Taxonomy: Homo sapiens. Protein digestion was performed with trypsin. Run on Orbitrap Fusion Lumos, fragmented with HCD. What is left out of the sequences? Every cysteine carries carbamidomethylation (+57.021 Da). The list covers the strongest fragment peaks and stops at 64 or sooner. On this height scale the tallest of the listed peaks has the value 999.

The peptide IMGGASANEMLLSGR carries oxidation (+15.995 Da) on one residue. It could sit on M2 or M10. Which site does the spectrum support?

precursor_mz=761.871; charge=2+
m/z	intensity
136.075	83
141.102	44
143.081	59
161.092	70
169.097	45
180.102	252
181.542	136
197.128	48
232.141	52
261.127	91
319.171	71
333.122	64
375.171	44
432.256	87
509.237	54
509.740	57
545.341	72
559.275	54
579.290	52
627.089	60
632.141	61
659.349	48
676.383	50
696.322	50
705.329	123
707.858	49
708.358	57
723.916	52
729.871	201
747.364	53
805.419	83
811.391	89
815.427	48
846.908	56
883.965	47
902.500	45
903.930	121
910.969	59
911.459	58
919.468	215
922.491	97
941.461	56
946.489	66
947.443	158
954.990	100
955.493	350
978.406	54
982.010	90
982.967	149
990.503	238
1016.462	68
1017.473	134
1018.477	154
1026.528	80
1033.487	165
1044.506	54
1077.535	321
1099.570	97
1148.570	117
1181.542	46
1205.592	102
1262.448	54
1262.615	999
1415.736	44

Localized to M2: IM(+15.99)GGASANEMLLSGR. Ion evidence (y9 at 990.503, y10 at 1077.535 and y13 at 1262.615) fits M2, not M10.

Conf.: 99%
Ion assignments: 232.141 is y2 | 319.171 is y3 | 432.256 is y4 | 545.341 is y5 | 676.383 is y6 | 805.419 is y7 | 919.468 is y8 | 990.503 is y9 | 1077.535 is y10 | 1148.570 is y11 | 1205.592 is y12 | 1262.615 is y13 | 705.329 is y14++ | 261.127 is b2 | 375.171 is b4 | 978.406 is b10 | 659.349 is y6-NH3 | 696.322 is y14-H2O++ | 197.128 is b2-CH4SO | 729.871 is p-CH4SO++ | 333.122 is int(M(+15.99)GGA)